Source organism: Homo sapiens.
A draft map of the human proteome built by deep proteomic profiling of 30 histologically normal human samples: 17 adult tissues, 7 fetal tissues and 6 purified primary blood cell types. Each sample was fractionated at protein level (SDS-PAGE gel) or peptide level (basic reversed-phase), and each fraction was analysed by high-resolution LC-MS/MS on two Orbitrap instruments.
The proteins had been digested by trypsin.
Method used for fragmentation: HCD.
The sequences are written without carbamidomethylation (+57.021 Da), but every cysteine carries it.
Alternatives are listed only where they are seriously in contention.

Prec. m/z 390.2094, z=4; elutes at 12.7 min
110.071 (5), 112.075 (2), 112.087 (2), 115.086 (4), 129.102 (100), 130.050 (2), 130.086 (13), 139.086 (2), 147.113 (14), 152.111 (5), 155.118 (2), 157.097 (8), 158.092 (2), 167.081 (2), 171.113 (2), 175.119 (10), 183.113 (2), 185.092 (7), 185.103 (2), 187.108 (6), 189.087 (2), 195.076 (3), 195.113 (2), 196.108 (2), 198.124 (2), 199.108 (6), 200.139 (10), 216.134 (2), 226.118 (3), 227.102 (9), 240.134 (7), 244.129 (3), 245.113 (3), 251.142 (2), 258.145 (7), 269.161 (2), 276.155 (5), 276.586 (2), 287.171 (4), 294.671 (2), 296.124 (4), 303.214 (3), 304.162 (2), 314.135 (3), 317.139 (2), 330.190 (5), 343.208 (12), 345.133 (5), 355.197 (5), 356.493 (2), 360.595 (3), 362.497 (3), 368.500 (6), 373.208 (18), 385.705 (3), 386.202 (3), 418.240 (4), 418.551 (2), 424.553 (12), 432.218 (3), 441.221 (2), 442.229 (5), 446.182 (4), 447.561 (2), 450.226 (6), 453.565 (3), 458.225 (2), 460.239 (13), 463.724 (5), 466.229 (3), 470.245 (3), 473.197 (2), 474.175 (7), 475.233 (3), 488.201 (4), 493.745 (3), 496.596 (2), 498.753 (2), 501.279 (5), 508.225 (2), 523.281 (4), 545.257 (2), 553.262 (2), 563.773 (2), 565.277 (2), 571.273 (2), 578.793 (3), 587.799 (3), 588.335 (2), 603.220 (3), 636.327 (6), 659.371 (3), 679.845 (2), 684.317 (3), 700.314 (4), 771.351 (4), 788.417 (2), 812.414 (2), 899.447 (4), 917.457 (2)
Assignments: 129.102 (y1-H2O), 130.086 (y1-NH3), 147.113 (y1), 183.113 (b2-NH3), 187.108 (y3++), 200.139 (b2), 258.145 (y2-H2O), 269.161 (b3-H2O), 276.155 (y2), 287.171 (b3), 294.671 (y5++), 296.124 (int SPE-H2O), 314.135 (int SPE), 330.190 (y6++), 355.197 (y3-H2O), 373.208 (y3), 385.705 (b7++), 386.202 (y7-NH3++), 424.553 (y11+++), 441.221 (b8-H2O++), 442.229 (y4-H2O), 450.226 (b8++), 453.565 (y12+++), 458.225 (int KEEA), 460.239 (y4), 523.281 (y9++), 578.793 (y10-H2O++), 587.799 (y10++), 588.335 (y5), 636.327 (y11++), 659.371 (y6), 679.845 (y12++), 684.317 (int PEKEEA), 788.417 (y7), 899.447 (b8), 917.457 (y8)
Hits:
  AKSPEKEEAKSPEK: 0.99
PTMs: none
Formula: C66H112N18O25
Calculated mass: 1556.8046 Da
Residues whose order the peaks leave open: A1-K2